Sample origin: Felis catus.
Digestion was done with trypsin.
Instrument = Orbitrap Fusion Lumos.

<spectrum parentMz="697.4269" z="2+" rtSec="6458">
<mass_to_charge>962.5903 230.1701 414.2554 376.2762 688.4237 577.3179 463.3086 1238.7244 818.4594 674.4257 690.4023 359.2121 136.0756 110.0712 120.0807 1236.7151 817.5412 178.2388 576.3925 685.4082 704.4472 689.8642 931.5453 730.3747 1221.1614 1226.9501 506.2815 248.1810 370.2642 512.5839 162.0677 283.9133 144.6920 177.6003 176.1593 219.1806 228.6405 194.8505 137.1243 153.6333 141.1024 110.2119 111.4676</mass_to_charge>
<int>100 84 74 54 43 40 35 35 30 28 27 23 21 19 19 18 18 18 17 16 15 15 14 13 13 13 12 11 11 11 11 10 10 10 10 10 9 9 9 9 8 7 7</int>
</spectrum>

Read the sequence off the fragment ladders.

The precursor ion (m/z 697.4269, charge 2+) has a neutral mass of 1392.839 Da.

y series, read from the C-terminus, starting from water plus a proton (19.018):
y1 376.2762: +357.2584 = K(+229.16)
y2 463.3086: +87.0324 = S
y3 576.3925: +113.0839 = L/I
y4 704.4472: +128.0547 = Q
y5 817.5412: +113.0940 = L/I
MH+ - last y ion: 576.31 = a gap, left open

b series, read from the N-terminus, starting from a proton (1.007):
b1 359.2121: +358.2048 = E with the terminal +229.16
b2 506.2815: +147.0694 = F
b3 577.3179: +71.0364 = A
b4 690.4023: +113.0844 = L/I
b5 818.4594: +128.0571 = Q
b6 931.5453: +113.0859 = L/I
The whole peptide (MH+ - H2O) lies 444.29 above the last b ion, matching a gap that may be K(+229.16) + S (this step gives no order)

The matching sequence is (+229.16)-EFAIQISK(+229.16), which has a calculated mass of 1392.838 Da. Caveat: nothing in these steps tells L from I.

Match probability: 99%
Fragment annotation: 120.0807 (Imm-F), 230.1701 (intact tag), 359.2121 (b1), 376.2762 (y1), 463.3086 (y2), 506.2815 (b2), 576.3925 (y3), 577.3179 (b3), 688.4237 (precursor-H2O++), 690.4023 (b4), 704.4472 (y4), 817.5412 (y5), 818.4594 (b5), 931.5453 (b6)